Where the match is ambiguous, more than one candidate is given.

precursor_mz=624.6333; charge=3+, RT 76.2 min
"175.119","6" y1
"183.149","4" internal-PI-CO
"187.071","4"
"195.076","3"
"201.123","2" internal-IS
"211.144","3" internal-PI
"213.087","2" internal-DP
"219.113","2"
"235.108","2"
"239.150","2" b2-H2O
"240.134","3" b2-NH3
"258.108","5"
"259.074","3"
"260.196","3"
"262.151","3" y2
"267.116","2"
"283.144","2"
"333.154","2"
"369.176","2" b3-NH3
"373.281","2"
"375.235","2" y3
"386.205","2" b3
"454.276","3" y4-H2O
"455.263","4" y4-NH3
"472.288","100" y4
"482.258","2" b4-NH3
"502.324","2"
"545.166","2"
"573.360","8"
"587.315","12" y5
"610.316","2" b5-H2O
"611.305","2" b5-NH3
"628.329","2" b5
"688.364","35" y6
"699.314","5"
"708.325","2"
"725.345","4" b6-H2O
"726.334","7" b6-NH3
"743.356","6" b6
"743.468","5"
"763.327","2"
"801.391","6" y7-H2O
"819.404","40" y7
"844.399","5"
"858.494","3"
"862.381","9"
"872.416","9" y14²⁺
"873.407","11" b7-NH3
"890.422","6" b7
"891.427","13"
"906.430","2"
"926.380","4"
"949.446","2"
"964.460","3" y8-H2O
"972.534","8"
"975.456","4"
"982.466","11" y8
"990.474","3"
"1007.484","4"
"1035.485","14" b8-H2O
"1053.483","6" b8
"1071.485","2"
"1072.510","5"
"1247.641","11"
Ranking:
1. QKELEDFYMTDPISR (very strong, 99%)
Calculated monoisotopic mass: 1870.8771 Da
Precursor error: +0.5 ppm
Matched intensity: 71%
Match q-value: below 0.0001
From protein: Molybdopterin oxidoreductase domain-containing protein (g.22928, A0A1B6G8P4)
Measured neutral mass: 1870.878 Da
Residues whose order the peaks leave open: K2-E3, L4-E5

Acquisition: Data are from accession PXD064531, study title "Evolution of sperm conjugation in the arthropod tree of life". Sample conditions: organism: Cuerna striata; material: spermatostyles (pooled from several males); extract: SDS-PAGE gel slice, in-gel tryptic digest; fraction: gel slice 3. Enzymatic digestion was performed using trypsin. Instrument used: Orbitrap Fusion Lumos.